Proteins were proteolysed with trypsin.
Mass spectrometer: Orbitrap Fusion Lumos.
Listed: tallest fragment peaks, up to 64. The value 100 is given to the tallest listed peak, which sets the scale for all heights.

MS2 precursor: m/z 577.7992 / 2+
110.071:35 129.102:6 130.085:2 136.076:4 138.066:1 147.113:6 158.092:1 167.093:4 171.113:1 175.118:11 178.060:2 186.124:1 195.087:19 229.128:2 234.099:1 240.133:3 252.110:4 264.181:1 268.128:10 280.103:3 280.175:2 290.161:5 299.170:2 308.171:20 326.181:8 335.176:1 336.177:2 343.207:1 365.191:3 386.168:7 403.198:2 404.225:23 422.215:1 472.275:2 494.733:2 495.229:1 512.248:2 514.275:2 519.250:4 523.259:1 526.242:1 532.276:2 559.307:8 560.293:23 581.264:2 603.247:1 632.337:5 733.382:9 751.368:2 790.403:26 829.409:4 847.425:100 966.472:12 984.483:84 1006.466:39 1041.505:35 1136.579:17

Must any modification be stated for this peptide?
No, there is none to report.

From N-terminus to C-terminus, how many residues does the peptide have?
The peptide has 12 residues.

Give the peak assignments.
175.118: y1 +R
404.225: y4 +SAA
519.250: y5 +D
632.337: y6 +L
733.382: y7 +T
790.403: y8 +G
847.425: y9 +G
984.483: y10 +H
1041.505: y11 +G
171.113: b2 +IG
308.171: b3 +H
365.191: b4 +G
422.215: b5 +G
523.259: b6 +T
751.368: b8 +LD
158.092: y1-17
229.128: y2-17
829.409: y9-18
966.472: y10-18
512.248: y11-18^2
290.161: b3-18
280.175: a3
167.093: internal GH-28
195.087: internal GH
252.110: internal GHG
110.071: H immonium

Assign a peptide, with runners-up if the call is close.
IGHGGTLDSAAR, secure, 99%

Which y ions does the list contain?
y1, y4, y5, y6, y7, y8, y9, y10 and y11.